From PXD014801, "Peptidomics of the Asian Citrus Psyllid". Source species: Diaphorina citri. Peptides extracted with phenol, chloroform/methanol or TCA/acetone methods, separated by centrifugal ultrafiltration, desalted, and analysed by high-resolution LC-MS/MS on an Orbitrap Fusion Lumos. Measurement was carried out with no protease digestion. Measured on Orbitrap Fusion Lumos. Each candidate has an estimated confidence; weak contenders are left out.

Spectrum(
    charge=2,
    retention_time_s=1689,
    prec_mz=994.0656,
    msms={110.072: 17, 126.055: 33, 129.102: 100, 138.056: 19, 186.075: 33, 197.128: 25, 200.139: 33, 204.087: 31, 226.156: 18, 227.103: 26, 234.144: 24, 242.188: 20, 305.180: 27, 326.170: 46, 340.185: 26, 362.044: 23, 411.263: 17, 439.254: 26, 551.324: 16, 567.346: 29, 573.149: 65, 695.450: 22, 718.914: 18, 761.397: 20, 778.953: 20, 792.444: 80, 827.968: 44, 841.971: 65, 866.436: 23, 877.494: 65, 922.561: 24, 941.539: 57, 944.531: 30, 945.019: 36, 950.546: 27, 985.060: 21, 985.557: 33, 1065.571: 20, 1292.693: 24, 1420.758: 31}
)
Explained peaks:
234.144 → y2
305.180 → y3
551.324 → y5
866.436 → y8
1065.571 → y10
1292.693 → y12
1420.758 → y13
944.531 → y17++
197.128 → b2
326.170 → b3
439.254 → b4
567.346 → b5
695.450 → b6
922.561 → b8
718.914 → b13++
792.444 → b14++
841.971 → b15++
877.494 → b16++
941.539 → b17++
985.060 → p-H2O++
985.557 → p-NH3++
200.139 → internal AK
227.103 → internal PE
242.188 → internal LK
340.185 → internal PEL
Sequence: VPELKKNIAKGEEFVAKS, 99%
Formula: C90H151N23O27
Cleavages seen: 13 of 17
Protein: Malate dehydrogenase, mitochondrial (LOC103509286, A0A3Q0IXQ7)
Location: 232-249
Measured neutral mass: 1986.117 Da